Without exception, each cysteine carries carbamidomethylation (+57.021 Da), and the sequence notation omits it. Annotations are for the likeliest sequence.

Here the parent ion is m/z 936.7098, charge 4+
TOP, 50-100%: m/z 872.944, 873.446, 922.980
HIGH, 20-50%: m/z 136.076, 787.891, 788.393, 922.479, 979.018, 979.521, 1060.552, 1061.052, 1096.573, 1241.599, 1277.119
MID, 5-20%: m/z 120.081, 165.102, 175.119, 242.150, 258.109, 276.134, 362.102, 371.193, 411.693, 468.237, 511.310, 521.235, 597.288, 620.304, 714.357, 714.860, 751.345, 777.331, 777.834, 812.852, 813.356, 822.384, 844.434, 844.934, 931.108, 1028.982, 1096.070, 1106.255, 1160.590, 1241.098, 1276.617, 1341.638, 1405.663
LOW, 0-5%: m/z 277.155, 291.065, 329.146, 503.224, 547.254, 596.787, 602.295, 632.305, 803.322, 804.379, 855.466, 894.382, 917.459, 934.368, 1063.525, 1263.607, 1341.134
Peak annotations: 175.119 is y1 | 511.310 is y4 | 855.466 is y7 | 714.357 is y12++ | 787.891 is y13++ | 844.434 is y14++ | 872.944 is y15++ | 922.479 is y16++ | 979.018 is y17++ | 1060.552 is y18++ | 1096.070 is y19++ | 1160.590 is y20++ | 276.134 is b2 | 521.235 is b5 | 620.304 is b6 | 751.345 is b7 | 822.384 is b8 | 1063.525 is b10 | 1263.607 is b12 | 503.224 is b5-H2O | 602.295 is b6-H2O | 804.379 is b8-H2O | 917.459 is b9-H2O | 329.146 is int QEA | 371.193 is int LQE | 120.081 is immonium F | 136.076 is immonium Y | 714.860 is y12++ M+1 | 788.393 is y13++ M+1 | 844.934 is y14++ M+1 | 873.446 is y15++ M+1 | 922.980 is y16++ M+1 | 979.521 is y17++ M+1 | 1061.052 is y18++ M+1 | 1096.573 is y19++ M+1
Peptide: FQSSAVMALQEACEAYLVGLFEDTNLCAIHAKR isolated at M+1 - high
Elemental formula: C163H256N44O51S3
Calculated mass: 3741.7953 Da
Matched intensity: 76%
Cleavages seen: 19 of 32
Organism: Homo sapiens
Measured neutral mass: 3742.810 Da (M+1 peak)

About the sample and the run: Sample species: Homo sapiens. The sample: clinical group: histologically normal; time: fetal; material: ovary; extract: basic reversed-phase peptide fractionation; method: basic reversed-phase fractionation, LTQ Orbitrap Velos; fraction: 13. The protease here was trypsin. The peptide ions were fragmented by HCD.